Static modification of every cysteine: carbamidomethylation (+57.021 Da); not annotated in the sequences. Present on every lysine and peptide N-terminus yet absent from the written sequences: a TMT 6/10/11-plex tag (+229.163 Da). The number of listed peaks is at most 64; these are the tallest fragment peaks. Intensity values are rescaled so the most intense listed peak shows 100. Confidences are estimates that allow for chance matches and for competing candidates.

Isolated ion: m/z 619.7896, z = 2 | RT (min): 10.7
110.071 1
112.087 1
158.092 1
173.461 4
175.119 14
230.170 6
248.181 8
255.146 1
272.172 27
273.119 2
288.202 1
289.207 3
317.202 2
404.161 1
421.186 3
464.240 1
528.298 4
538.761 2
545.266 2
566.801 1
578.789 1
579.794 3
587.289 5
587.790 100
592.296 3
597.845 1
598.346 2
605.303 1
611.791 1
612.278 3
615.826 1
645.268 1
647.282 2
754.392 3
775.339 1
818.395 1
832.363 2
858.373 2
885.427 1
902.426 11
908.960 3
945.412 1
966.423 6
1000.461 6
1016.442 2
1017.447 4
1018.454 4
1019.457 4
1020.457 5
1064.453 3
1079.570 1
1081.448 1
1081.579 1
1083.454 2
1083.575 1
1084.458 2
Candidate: SM(ox)QPEMDR 90%
PTMs: oxidation on M2
Error: +1.0 ppm
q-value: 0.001
Stretches of unproven order: P4-E5, M6-D7
What each peak is:
imm R-NH3 112.087
y(1)-NH3 158.092
y(1) 175.119
tag ion 230.170
y(2)-NH3 273.119
a(1) 289.207
b(1) 317.202
y(3)-NH3 404.161
y(3) 421.186
b(2) 464.240
b(3)-CH4SO 528.298
p-CH4SO++ 587.790
b(3) 592.296
y(5) 647.282
b(5)-CH4SO 754.392
y(6) 775.339
b(5) 818.395
y(7)-CH4SO 858.373
b(7)-CH4SO 1000.461
b(7) 1064.453

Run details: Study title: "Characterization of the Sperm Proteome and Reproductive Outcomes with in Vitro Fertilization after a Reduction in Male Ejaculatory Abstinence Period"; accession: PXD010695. The sample was prepared from Homo sapiens. The sample: material: sperm from semen; clinical group: normal. Proteolysis was carried out with trypsin. Instrument = Orbitrap Fusion; fragmentation = HCD.